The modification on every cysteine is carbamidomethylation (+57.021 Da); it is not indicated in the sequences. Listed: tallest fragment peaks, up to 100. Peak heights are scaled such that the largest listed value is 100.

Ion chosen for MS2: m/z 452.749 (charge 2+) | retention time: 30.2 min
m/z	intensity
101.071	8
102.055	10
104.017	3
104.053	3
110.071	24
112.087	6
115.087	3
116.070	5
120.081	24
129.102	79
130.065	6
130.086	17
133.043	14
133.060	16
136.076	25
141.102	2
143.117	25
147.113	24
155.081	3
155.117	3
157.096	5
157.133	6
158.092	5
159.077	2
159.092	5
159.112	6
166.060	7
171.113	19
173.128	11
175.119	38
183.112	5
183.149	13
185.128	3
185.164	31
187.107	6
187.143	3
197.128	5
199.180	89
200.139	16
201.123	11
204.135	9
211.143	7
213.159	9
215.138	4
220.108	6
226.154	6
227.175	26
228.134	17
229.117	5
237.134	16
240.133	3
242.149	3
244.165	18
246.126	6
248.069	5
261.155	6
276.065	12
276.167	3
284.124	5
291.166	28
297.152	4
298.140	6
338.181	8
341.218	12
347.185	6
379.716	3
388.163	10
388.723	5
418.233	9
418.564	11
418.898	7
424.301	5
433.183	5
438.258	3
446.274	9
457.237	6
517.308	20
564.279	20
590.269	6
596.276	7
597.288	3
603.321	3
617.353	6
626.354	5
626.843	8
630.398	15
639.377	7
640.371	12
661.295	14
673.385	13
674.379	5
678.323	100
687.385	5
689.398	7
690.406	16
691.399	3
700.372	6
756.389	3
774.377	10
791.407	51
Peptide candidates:
* ILNLCSGK (95%)
PTMs: only the fixed ones
Calculated mass: 903.4848 Da
Explained intensity: 42%
Precursor neutral mass: 903.483 Da
Order not shown by the fragments: L4-C5
Assigned peaks:
129.102 y1-H2O+
130.086 y1-NH3+
133.043 imm C(cam)
147.113 y1+
187.107 y2-NH3+
199.180 a2+
204.135 y2+
227.175 b2+
291.166 y3+
341.218 b3+
388.163 internal NLC
433.183 y4-H2O+
564.279 y5+
661.295 y6-NH3+
678.323 y6+
774.377 y7-NH3+
791.407 y7+

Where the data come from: Origin (species): Homo sapiens. Sample conditions: material: ejaculated spermatozoa. The sample was digested using trypsin. These are HCD spectra.